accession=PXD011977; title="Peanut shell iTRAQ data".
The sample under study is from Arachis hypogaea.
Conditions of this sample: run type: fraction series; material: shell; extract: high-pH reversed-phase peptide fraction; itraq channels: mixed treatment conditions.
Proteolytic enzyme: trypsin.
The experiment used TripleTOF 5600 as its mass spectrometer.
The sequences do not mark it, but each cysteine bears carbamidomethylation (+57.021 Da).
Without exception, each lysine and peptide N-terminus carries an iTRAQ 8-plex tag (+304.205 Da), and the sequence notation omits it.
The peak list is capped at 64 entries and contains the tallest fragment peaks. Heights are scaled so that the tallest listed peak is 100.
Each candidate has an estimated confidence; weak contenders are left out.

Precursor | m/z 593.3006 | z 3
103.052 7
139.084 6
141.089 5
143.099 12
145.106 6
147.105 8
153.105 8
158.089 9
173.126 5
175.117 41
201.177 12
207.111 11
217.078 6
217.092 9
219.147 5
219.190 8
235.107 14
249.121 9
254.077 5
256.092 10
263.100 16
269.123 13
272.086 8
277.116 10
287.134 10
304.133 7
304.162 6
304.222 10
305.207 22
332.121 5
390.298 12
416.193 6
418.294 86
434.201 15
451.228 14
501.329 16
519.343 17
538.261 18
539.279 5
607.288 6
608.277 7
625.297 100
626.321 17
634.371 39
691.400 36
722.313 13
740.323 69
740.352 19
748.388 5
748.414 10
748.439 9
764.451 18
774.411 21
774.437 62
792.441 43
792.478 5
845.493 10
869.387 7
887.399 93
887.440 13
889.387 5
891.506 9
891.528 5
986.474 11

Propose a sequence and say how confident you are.
LTDGTVFDSSFER
Probability: 99%

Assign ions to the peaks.
158.089 [y1-17], 175.117 [y1], 207.111 [internal SF-28], 235.107 [internal SF], 249.121 [internal FE-28], 277.116 [internal FE], 287.134 [y2-17], 304.162 [y2], 390.298 [a1], 418.294 [b1], 434.201 [y3-17], 451.228 [y3], 501.329 [b2-18], 519.343 [b2], 538.261 [y4], 607.288 [y5-18], 608.277 [y5-17], 625.297 [y5], 634.371 [b3], 691.400 [b4], 722.313 [y6-18], 740.323 [y6], 764.451 [a5], 774.437 [b5-18], 792.441 [b5], 869.387 [y7-18], 887.399 [y7], 891.506 [b6], 986.474 [y8]

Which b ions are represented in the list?
b1, b2, b3, b4, b5 and b6.

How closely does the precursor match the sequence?
The theoretical m/z is 593.3018, which gives an error of -2.1 ppm.